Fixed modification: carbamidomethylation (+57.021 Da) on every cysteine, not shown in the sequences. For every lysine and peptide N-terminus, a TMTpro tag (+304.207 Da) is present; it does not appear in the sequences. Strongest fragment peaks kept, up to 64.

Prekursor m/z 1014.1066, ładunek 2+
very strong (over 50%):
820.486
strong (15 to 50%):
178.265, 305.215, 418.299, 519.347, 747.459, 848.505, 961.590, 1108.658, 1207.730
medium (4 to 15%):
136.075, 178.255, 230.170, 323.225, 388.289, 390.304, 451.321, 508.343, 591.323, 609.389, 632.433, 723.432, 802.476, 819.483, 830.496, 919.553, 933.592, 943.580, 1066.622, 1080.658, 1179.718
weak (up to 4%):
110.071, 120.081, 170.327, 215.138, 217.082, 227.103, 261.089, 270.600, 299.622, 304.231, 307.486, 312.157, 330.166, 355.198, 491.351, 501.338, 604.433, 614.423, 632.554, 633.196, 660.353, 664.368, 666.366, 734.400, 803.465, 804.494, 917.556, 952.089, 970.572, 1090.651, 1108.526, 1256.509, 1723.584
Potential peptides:
- LTLDTIFVPNTGK (prob. 99%)
Modifications: only the fixed ones
Formula: C81[13C]14H157N17[15N]4O26
Bonds covered: 12 of 12
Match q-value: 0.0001
From protein: Non-selective voltage-gated ion channel VDAC3 (Vdac3, Q60931)
Residues: 97-109
Organism: Mus musculus
Precursor neutral mass: 2026.199 Da
Order taken from the database: none
Peaks accounted for:
120.081	Imm-F
215.138	internal TL
217.082	internal DT
305.215	tag ion
312.157	internal TLD-H2O
330.166	internal TLD
390.304	a(1)+
418.299	b(1)+
451.321	y(1)+
491.351	a(2)+
501.338	b(2)-H2O+
508.343	y(2)+
519.347	b(2)+
604.433	a(3)+
609.389	y(3)+
614.423	b(3)-H2O+
632.433	b(3)+
723.432	y(4)+
747.459	b(4)+
802.476	y(5)-H2O+
803.465	y(5)-NH3+
820.486	y(5)+
830.496	b(5)-H2O+
848.505	b(5)+
919.553	y(6)+
933.592	a(6)+
943.580	b(6)-H2O+
961.590	b(6)+
1066.622	y(7)+
1080.658	a(7)+
1090.651	b(7)-H2O+
1108.658	b(7)+
1207.730	b(8)+

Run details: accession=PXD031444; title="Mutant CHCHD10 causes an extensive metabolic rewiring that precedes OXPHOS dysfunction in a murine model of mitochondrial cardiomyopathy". The sample analysed here came from Mus musculus. Conditions of this sample: material: heart. Proteins were digested with trypsin. Acquisition: HCD on Orbitrap Fusion Lumos.